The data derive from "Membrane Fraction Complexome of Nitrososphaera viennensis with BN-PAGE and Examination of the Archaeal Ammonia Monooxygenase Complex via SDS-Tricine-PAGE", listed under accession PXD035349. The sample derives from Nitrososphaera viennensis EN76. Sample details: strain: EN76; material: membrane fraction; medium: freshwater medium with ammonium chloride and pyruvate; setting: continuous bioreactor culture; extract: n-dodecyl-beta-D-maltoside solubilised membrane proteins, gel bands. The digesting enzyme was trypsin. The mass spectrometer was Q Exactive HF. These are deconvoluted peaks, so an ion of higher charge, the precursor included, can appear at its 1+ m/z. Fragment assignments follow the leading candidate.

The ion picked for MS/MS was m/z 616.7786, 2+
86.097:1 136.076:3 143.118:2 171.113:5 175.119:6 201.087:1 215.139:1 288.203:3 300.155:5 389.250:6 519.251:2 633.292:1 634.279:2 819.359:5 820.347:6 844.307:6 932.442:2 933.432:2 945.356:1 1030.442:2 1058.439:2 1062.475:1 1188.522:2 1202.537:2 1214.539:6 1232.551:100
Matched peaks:
175.119  y1
288.203  y2
389.250  y3
844.307  b9
945.356  b10
1058.439  b11
1030.442  a11
1232.551  p
86.097  imm. L/I
136.076  imm. Y
First choice: YSGASGPSDTLR plus a sodium ion in place of a proton (+21.982 Da), site not determined (30%); alternatively something else (70%)